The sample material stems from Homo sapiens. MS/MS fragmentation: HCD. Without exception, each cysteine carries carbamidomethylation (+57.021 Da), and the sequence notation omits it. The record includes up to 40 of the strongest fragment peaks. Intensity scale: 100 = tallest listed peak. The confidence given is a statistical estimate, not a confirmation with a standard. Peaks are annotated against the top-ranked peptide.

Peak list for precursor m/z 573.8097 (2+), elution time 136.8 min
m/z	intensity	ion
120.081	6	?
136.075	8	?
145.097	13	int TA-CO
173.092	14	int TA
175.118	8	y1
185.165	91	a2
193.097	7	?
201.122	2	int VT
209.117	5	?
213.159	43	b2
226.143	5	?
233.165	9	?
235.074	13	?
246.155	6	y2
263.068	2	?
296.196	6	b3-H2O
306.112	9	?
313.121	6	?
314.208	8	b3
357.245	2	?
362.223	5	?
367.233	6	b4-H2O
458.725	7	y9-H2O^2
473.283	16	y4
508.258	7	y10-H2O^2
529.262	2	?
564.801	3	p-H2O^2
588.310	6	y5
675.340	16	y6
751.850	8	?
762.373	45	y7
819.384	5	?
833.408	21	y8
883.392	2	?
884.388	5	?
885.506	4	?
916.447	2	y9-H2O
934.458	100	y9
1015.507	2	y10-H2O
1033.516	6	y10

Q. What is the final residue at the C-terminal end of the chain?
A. That is arginine (R).

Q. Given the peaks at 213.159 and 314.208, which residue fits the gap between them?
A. That is a gap of 101.049, so it matches threonine (T) (residue mass 101.048).

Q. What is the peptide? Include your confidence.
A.
#1 IVTASSDNLAR (99%)

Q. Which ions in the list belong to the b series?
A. b2 and b3.

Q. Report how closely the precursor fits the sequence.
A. The calculated value is m/z 573.8093, and the resulting error is +0.7 ppm.

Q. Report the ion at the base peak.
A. The peak at m/z 934.458 is the ion y9, which here means the last 9 residues (TASSDNLAR), charge 1+.

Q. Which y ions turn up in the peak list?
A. y1, y2, y4, y5, y6, y7, y8, y9 and y10.